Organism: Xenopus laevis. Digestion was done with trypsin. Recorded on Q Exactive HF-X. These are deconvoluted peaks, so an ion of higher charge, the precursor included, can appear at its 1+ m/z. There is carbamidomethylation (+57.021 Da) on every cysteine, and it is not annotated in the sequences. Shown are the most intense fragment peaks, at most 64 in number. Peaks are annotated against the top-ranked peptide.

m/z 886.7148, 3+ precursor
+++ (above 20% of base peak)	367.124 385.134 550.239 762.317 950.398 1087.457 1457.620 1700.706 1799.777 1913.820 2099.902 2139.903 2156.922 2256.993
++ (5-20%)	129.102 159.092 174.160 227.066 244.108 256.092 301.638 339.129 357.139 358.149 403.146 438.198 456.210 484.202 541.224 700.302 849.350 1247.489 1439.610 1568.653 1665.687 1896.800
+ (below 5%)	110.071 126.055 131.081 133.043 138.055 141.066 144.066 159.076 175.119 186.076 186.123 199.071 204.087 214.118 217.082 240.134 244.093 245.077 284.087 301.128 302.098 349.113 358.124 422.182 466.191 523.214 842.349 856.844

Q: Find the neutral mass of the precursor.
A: Neutral mass: 2657.123 Da; formula: (m/z − 1.00728) × 3.

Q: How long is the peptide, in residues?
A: Peptide length = 23 residues.

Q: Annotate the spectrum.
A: imm H 110.07; internal-GT-CO 131.08; imm C(cam) 133.04; internal-GT-H2O 141.07; internal-GT 159.08; imm W 159.09; y1+ 175.12; internal-NV-CO 186.12; internal-NV 214.12; a2+ 217.08; b2-H2O+ 227.07; internal-NE 244.09; internal-GW 244.11; b2+ 245.08; b3-H2O+ 284.09; internal-WN 301.13; b3+ 302.10; internal-GWN 358.15; b4-H2O+ 385.13; b4+ 403.15; y3+ 422.18; b5-H2O+ 484.20; b6-H2O+ 541.22; y4+ 550.24; y6+ 762.32; y14-NH3++ 842.35; y7+ 849.35; y8+ 950.40; y9+ 1087.46; y10+ 1247.49; y12-H2O+ 1439.61; y12+ 1457.62; y13-H2O+ 1568.65; y14+ 1700.71; y15+ 1799.78; b17+ 1896.80; y16+ 1913.82; y17+ 2099.90; y18-NH3+ 2139.90; y18+ 2156.92

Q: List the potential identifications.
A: EDGTVGWNVNEPLCHTSPDQCSR
Confidence: near certain, 99%

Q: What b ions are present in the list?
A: b2, b3, b4 and b17.